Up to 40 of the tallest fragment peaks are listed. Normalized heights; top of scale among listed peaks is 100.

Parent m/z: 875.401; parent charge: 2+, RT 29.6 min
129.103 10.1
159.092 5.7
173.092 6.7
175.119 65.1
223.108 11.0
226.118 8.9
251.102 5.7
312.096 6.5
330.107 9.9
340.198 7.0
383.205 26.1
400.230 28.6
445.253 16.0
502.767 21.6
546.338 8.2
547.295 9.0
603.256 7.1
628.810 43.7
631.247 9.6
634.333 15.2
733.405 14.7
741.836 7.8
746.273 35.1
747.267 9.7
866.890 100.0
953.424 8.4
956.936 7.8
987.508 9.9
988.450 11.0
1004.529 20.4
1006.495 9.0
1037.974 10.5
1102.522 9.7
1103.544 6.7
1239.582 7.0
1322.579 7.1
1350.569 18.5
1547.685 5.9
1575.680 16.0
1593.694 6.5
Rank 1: SYNEHDDRVSFPQR [high, 99%]
PTMs: none
Chemical formula: C74H108N24O26
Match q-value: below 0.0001
Residues the ladder does not order: S1-Y2, N3-E4, P12-Q13
Explained peaks: {"y1": 175.119, "a2": 223.108, "internal-PQ": 226.118, "b2": 251.102, "y3-NH3": 383.205, "y3": 400.230, "y7^2+": 445.253, "y8^2+": 502.767, "y4": 547.295, "a5": 603.256, "y10^2+": 628.810, "b5": 631.247, "y5": 634.333, "y6": 733.405, "y12-NH3^2+": 741.836, "b6": 746.273, "precursor-NH3^2+": 866.890, "y8-NH3": 987.508, "y8": 1004.529, "y9-NH3": 1102.522, "y10-NH3": 1239.582, "a11": 1322.579, "b11": 1350.569, "a13": 1547.685, "b13": 1575.680}

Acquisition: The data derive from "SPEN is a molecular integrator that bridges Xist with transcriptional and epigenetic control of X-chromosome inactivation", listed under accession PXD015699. Species sampled: Mus musculus. Sample conditions: material: nuclear extract; extract: GFP-trap immunoprecipitate. Cleavage enzyme: trypsin. The mass spectrometer used was Q Exactive HF-X, with HCD as the fragmentation method.